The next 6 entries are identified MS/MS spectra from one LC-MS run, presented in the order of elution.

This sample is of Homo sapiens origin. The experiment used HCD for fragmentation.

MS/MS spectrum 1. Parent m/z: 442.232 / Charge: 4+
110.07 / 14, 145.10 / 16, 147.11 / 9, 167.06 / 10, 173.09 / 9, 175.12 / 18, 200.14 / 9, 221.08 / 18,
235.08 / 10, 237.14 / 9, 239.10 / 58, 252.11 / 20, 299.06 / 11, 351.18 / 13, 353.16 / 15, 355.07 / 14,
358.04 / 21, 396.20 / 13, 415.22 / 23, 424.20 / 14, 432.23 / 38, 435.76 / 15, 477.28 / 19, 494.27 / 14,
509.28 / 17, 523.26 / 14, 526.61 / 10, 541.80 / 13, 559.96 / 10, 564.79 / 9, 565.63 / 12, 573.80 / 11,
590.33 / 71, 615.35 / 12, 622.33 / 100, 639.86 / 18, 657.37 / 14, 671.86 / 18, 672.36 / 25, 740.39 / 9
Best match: ATNHVPEM[+15.9949]VRPTLER
Estimated confidence: 99%
PTMs: oxidation on M8
Calculated monoisotopic mass: 1764.8941 Da
Protein match: Aldo-keto reductase family 1 member D1 (AKR1D1, P51857)
Taxon: Homo sapiens
Annotation: 110.07 (imm H), 145.10 (a(2)), 173.09 (b(2)), 175.12 (y(1)), 237.14 (internal-HV), 252.11 (internal-NH), 351.18 (internal-NHV), 353.16 (internal-TNH), 396.20 (a(4)), 415.22 (y(10)+++), 424.20 (b(4)), 435.76 (y(7)++), 477.28 (y(8)-CH4SO++), 509.28 (y(8)++), 523.26 (b(5)), 541.80 (y(9)-CH4SO++), 564.79 (y(9)-H2O++), 565.63 (y(14)+++), 573.80 (y(9)++), 590.33 (y(10)-CH4SO++), 615.35 (y(5)), 622.33 (y(10)++), 639.86 (y(11)-CH4SO++), 671.86 (y(11)++), 672.36 (y(11)++ 13C), 740.39 (y(12)++)

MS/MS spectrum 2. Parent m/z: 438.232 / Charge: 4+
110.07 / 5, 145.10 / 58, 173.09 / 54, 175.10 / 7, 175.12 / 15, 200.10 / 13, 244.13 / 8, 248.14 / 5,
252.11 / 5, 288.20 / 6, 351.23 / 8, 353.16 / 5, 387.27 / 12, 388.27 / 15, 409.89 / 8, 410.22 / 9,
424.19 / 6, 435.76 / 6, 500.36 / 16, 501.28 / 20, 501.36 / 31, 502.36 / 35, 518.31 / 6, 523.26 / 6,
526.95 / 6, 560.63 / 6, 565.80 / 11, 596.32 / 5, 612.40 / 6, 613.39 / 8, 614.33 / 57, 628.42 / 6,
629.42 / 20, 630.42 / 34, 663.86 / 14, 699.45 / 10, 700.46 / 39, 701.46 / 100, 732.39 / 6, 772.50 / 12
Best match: ATNHVPEMVRPTLER
Estimated confidence: 99%
PTMs: none
Calculated monoisotopic mass: 1748.8992 Da
Protein match: Aldo-keto reductase family 1 member D1 (AKR1D1, P51857)
Taxon: Homo sapiens
Annotation: 110.07 (imm H), 145.10 (a(2)), 173.09 (b(2)), 175.12 (y(1)), 353.16 (internal-TNH), 409.89 (y(10)+++), 410.22 (y(10)+++ 13C), 435.76 (y(7)++), 501.28 (y(8)++), 523.26 (b(5)), 565.80 (y(9)++), 614.33 (y(10)++), 663.86 (y(11)++), 732.39 (y(12)++)

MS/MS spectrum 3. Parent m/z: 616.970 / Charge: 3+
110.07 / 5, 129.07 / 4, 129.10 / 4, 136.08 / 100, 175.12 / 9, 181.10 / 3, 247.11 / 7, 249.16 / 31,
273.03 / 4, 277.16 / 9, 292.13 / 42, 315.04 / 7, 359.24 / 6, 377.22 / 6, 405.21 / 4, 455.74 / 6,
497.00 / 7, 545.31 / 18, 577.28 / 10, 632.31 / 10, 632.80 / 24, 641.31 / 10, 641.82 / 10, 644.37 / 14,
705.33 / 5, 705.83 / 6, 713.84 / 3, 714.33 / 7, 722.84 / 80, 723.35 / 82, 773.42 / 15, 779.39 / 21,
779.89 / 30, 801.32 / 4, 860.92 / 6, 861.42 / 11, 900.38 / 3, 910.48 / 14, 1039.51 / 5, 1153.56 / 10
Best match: GAYIYQNEHEVGEAIR
Estimated confidence: 99%
PTMs: none
Calculated monoisotopic mass: 1847.8802 Da
Protein match: Aldo-keto reductase family 1 member D1 (AKR1D1, P51857)
Taxon: Homo sapiens
Annotation: 110.07 (imm H), 129.07 (b(2)), 136.08 (imm Y), 175.12 (y(1)), 249.16 (internal-YI-CO), 277.16 (internal-YI), 292.13 (b(3)), 359.24 (y(3)), 377.22 (a(4)), 405.21 (b(4)), 455.74 (y(8)++), 545.31 (y(5)), 577.28 (y(10)++), 632.31 (y(11)-H2O++), 632.80 (y(11)-NH3++), 641.31 (y(11)++), 641.82 (y(11)++ 13C), 644.37 (y(6)), 713.84 (y(12)-H2O++), 714.33 (y(12)-NH3++), 722.84 (y(12)++), 723.35 (y(12)++ 13C), 773.42 (y(7)), 779.39 (y(13)++), 779.89 (y(13)++ 13C), 860.92 (y(14)++), 861.42 (y(14)++ 13C), 910.48 (y(8)), 1039.51 (y(9)), 1153.56 (y(10))

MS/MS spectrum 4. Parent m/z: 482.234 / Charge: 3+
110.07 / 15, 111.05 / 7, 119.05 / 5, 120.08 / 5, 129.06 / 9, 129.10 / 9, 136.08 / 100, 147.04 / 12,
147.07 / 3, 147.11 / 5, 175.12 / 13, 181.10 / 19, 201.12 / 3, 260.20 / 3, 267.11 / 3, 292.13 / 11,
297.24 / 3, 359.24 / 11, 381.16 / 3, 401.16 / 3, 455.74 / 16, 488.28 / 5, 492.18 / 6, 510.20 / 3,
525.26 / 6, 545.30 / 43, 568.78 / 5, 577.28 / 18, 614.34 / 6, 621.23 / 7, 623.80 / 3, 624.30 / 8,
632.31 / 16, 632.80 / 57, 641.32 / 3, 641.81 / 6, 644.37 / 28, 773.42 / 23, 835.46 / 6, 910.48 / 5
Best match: YQNEHEVGEAIR
Estimated confidence: 99%
PTMs: none
Calculated monoisotopic mass: 1443.6743 Da
Protein match: Aldo-keto reductase family 1 member D1 (AKR1D1, P51857)
Taxon: Homo sapiens
Annotation: 110.07 (imm H), 136.08 (imm Y), 175.12 (y(1)), 267.11 (internal-EH), 292.13 (b(2)), 359.24 (y(3)), 381.16 (internal-NEH), 401.16 (b(6)++), 455.74 (y(8)++), 488.28 (y(4)), 510.20 (internal-NEHE), 545.30 (y(5)), 568.78 (y(10)-NH3++), 577.28 (y(10)++), 632.31 (y(11)-H2O++), 632.80 (y(11)-NH3++), 641.32 (y(11)++), 644.37 (y(6)), 773.42 (y(7)), 910.48 (y(8))

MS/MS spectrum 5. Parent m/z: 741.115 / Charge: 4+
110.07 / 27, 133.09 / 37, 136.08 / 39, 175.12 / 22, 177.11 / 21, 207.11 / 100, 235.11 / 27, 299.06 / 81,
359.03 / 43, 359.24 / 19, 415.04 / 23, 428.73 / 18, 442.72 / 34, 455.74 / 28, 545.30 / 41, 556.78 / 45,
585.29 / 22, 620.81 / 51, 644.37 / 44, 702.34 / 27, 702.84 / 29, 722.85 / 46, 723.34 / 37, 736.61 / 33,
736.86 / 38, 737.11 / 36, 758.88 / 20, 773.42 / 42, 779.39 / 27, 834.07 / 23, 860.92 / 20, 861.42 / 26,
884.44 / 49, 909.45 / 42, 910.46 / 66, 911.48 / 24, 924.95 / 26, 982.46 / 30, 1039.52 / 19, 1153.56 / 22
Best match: [+42.0106]-IDTGYRHIDGAYIYQNEHEVGEAIR
Estimated confidence: 90%
PTMs: acetylation on the N-terminus
Calculated monoisotopic mass: 2960.4053 Da
Protein match: Aldo-keto reductase family 1 member D1 (AKR1D1, P51857)
Taxon: Homo sapiens
Annotation: 110.07 (imm H), 136.08 (imm Y), 175.12 (y(1)), 207.11 (internal-AY-CO), 235.11 (internal-AY), 359.24 (y(3)), 455.74 (y(8)++), 545.30 (y(5)), 644.37 (y(6)), 702.34 (y(24)++++), 702.84 (b(12)++), 722.85 (y(12)++), 736.61 (p-H2O++++), 736.86 (p-NH3++++), 737.11 (p-NH3++++ 13C), 773.42 (y(7)), 779.39 (y(13)++), 860.92 (y(14)++), 861.42 (y(14)++ 13C), 924.95 (y(16)++), 982.46 (y(17)++), 1039.52 (y(9)), 1153.56 (y(10))

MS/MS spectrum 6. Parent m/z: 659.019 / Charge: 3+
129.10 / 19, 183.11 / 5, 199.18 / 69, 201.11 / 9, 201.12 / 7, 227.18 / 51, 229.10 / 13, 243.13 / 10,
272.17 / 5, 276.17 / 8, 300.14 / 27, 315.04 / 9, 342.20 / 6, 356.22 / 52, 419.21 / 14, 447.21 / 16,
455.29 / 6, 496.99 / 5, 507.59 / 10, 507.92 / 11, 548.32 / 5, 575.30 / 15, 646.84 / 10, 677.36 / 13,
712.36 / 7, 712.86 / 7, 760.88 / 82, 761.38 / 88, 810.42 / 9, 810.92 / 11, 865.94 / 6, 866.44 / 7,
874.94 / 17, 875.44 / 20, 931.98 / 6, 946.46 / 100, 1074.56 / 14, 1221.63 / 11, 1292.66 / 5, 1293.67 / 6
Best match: IIEVPMAFKPGDEIYPR
Estimated confidence: 99%
PTMs: none
Calculated monoisotopic mass: 1974.0285 Da
Protein match: Aldo-keto reductase family 1 member D1 (AKR1D1, P51857)
Taxon: Homo sapiens
Annotation: 199.18 (a(2)), 201.11 (internal-PM-CO), 227.18 (b(2)), 229.10 (internal-PM), 243.13 (internal-IE), 272.17 (y(2)), 276.17 (internal-FK), 300.14 (internal-PMA), 342.20 (internal-IEV), 356.22 (b(3)), 447.21 (internal-PMAF), 455.29 (b(4)), 548.32 (y(4)), 575.30 (internal-PMAFK), 646.84 (y(11)++), 677.36 (y(5)), 712.36 (y(12)++), 712.86 (y(12)++ 13C), 760.88 (y(13)++), 761.38 (y(13)++ 13C), 810.42 (y(14)++), 810.92 (y(14)++ 13C), 865.94 (y(15)-H2O++), 866.44 (y(15)-H2O++ 13C), 874.94 (y(15)++), 875.44 (y(15)++ 13C), 946.46 (y(8)), 1074.56 (y(9)), 1221.63 (y(10)), 1292.66 (y(11)), 1293.67 (y(11) 13C)